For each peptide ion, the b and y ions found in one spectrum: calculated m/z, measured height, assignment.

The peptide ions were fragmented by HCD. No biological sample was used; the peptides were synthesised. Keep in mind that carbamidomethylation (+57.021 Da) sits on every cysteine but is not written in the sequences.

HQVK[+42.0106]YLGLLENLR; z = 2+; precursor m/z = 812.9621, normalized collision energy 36
175.119 23 y1
266.125 82 b2
288.203 7 y2
365.193 19 b3
402.246 22 y3
531.289 9 y4
535.299 15 b4
644.373 10 y5
698.362 10 b5
757.457 10 y6
811.446 2 b6
814.478 61 y7
868.468 5 b7
927.562 48 y8
981.552 4 b8
1090.625 68 y9
1260.731 71 y10
1359.799 100 y11
1487.858 24 y12

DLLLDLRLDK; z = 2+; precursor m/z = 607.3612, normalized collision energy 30
147.113 10 y1
229.118 100 b2
262.140 7 y2
322.708 2 y5^2
342.202 59 b3
375.224 5 y3
436.764 16 y7^2
455.286 4 b4
493.306 73 y8^2
531.325 8 y4
549.848 15 y9^2
570.313 4 b5
644.409 44 y5
759.436 75 y6
839.499 9 b7
872.520 88 y7
952.583 4 b8
985.604 40 y8
1067.609 10 b9

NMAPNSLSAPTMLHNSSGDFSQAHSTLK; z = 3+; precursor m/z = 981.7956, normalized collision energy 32
147.113 11 y1
246.091 100 b2
317.128 63 b3
448.277 16 y4
585.336 11 y5
656.373 8 y6
739.847 5 y14^2
808.377 13 y15^2
871.463 11 y8
930.439 5 y17^2
1018.532 16 y9
1029.489 37 y19^2
1065.008 18 y20^2
1108.524 45 y21^2
1133.559 5 y10
1165.066 13 y22^2
1190.580 13 y11
1208.582 21 y23^2
1265.603 8 y24^2
1277.612 5 y12
1314.130 53 y25^2
1349.648 5 y26^2
1364.644 11 y13
1478.687 13 y14
1615.746 11 y15

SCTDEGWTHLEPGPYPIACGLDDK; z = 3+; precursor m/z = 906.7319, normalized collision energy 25
147.113 2 y1
248.070 26 b2
262.140 6 y2
349.118 2 b3
464.145 2 b4
494.742 28 y9^2
593.187 3 b5
624.800 15 y11^2
653.311 3 y12^2
658.764 11 b11^2
701.837 100 y13^2
707.303 11 y6
735.801 8 b13^2
778.340 11 y7
784.328 3 b14^2
865.859 19 b15^2
891.424 11 y8
941.954 11 y17^2
988.477 56 y9
1034.994 3 y18^2
1063.504 25 y19^2
1128.026 10 y20^2
1151.540 5 y10
1185.539 19 y21^2
1187.479 3 b10
1236.063 67 y22^2
1248.593 8 y11
1305.614 6 y12
1316.521 52 b11
1402.667 28 y13
1470.595 8 b13
1730.712 6 b15

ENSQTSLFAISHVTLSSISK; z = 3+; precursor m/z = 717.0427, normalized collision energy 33
147.113 95 y1
234.145 84 y2
244.093 58 b2
347.229 11 y3
434.261 16 y4
486.280 42 y9^2
521.293 47 y5
529.796 37 y10^2
586.338 32 y11^2
621.856 42 y12^2
634.377 16 y6
695.390 89 y13^2
735.425 100 y7
751.932 47 y14^2
795.448 47 y15^2
834.493 58 y8
845.972 53 y16^2
953.518 32 y18^2
971.552 42 y9
1058.584 89 y10
1171.668 37 y11
1389.774 16 y13

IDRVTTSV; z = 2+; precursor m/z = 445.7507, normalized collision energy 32
118.086 71 y1
205.118 100 y2
229.118 4 b2
306.166 2 y3
385.219 29 b3
484.288 12 b4
585.336 33 b5
662.383 13 y6
686.383 43 b6
773.415 50 b7
777.410 47 y7

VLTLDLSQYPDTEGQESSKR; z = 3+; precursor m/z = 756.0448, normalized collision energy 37
175.119 15 y1
213.160 39 b2
303.214 3 y2
314.207 15 b3
390.246 5 y3
396.204 1 y7^2
477.278 14 y4
511.249 4 y9^2
542.318 3 b5
568.763 4 y10^2
606.321 11 y5
617.289 36 y11^2
698.821 17 y12^2
734.379 5 y6
791.401 32 y7
806.366 2 y14^2
862.908 2 y15^2
920.443 14 y8
1021.491 29 y9
1136.518 13 y10
1233.571 100 y11
1396.634 15 y12
1524.693 2 y13
1611.724 3 y14

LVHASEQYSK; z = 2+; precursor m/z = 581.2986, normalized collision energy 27
147.113 2 y1
213.160 3 b2
234.145 3 y2
350.219 13 b3
397.208 2 y3
421.256 4 b4
475.222 100 y8^2
524.757 9 y9^2
525.267 5 y4
741.341 9 y6
765.389 2 b7
812.378 16 y7
928.452 2 b8
949.437 10 y8